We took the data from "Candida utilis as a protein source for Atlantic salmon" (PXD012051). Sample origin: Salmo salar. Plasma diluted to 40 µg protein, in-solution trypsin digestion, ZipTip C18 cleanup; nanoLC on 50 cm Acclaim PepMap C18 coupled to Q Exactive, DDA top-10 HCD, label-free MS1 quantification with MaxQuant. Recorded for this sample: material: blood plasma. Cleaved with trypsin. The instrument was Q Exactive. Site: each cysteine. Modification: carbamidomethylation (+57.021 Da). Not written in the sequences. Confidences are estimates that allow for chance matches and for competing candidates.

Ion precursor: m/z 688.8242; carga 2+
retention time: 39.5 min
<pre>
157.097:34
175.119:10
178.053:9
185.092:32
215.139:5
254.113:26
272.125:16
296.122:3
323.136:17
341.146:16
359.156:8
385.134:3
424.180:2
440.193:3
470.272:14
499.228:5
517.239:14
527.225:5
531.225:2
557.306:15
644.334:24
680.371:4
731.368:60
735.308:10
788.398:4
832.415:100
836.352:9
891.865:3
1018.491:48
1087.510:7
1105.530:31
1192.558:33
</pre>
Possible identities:
  SPSSWTSSSPTPR | 0.99
Intensity explained: 84%
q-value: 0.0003
Order taken from the database: S1-P2, P10-P12
Explained peaks:
157.097 → a2
175.119 → y1
185.092 → b2
254.113 → b3-H2O
272.125 → b3
341.146 → b4-H2O
359.156 → b4
470.272 → y4
527.225 → b5-H2O
557.306 → y5
644.334 → y6
731.368 → y7
832.415 → y8
1018.491 → y9
1087.510 → y10-H2O
1105.530 → y10
1192.558 → y11